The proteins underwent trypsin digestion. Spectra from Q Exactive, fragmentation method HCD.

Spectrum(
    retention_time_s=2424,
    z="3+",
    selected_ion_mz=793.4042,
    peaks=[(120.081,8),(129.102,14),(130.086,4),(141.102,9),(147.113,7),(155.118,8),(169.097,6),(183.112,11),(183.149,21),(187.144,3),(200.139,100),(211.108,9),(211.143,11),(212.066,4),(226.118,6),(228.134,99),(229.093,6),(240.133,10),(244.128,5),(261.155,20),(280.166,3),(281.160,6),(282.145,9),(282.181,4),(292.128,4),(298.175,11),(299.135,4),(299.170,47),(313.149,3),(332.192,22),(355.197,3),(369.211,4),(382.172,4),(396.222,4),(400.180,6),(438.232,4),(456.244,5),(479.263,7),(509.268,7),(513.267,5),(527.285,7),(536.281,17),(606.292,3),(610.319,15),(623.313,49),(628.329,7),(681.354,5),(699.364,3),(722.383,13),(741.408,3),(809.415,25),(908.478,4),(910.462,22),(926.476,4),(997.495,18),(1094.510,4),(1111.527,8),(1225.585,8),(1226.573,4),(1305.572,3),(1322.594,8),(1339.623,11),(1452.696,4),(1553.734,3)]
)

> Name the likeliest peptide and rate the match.
NIAPISGTATINNNSTSVSGFANK - 0.99

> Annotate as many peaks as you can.
  200.139 a2
  228.134 b2
  623.313 y6
  299.170 b3
  809.415 y8
  910.462 y9
  332.192 y3
  183.149 internal PI-CO
  261.155 y2
  997.495 y10
  536.281 y5
  129.102 y1-H2O
  722.383 y7
  298.175 internal PIS
  1339.623 y13
  211.143 internal PI
  240.133 y4²⁺
  282.145 b3-NH3
  211.108 b2-NH3
  141.102 internal AP-CO
  1111.527 y11
  1225.585 y12
  120.081 imm. F
  1322.594 y13-NH3
  527.285 internal PISGTA
  479.263 y4
  147.113 y1
  229.093 internal NN
  281.160 b3-H2O
  169.097 internal AP
  456.244 internal PISGT
  244.128 y2-NH3
  282.181 internal IAP
  292.128 internal SGF
  908.478 b10-H2O
  369.211 internal APIS
  1094.510 y11-NH3
  396.222 b4
  1452.696 y14
  130.086 y1-NH3
  606.292 y6-NH3
  355.197 internal PISG
  280.166 internal PIS-H2O

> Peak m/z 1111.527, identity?
m/z 1111.527 is assigned as y11, that is, the last 11 residues (NSTSVSGFANK), charge 1+.

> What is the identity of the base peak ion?
m/z 200.139 = a2; the first 2 residues (NI), charge 1+, minus CO.